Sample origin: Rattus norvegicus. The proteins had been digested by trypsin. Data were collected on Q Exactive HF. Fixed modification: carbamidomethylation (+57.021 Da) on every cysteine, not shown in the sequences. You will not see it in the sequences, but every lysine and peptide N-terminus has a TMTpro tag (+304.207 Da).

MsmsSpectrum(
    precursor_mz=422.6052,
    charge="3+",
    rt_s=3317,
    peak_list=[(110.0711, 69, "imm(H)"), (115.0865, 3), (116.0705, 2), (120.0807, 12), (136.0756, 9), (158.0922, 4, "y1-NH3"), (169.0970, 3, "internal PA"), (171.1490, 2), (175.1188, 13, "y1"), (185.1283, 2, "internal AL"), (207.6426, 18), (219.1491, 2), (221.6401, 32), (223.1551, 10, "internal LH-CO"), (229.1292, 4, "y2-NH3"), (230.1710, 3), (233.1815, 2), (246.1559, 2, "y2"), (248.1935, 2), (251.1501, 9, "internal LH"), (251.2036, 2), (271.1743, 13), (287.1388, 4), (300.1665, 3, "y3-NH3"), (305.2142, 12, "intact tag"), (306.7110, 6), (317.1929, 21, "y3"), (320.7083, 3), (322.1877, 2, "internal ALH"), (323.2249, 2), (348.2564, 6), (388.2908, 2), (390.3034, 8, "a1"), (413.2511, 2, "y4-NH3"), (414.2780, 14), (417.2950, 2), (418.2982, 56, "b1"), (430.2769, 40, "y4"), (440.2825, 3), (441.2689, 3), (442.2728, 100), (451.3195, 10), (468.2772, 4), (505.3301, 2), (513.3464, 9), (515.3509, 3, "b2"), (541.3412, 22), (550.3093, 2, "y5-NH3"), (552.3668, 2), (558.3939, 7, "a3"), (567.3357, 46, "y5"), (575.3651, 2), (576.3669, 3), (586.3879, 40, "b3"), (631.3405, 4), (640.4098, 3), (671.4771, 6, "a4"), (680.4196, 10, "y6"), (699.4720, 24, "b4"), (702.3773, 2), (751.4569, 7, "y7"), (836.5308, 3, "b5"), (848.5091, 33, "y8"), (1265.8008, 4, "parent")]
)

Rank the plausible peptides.
LPALHIAAR (secure)

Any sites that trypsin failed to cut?
No site was missed.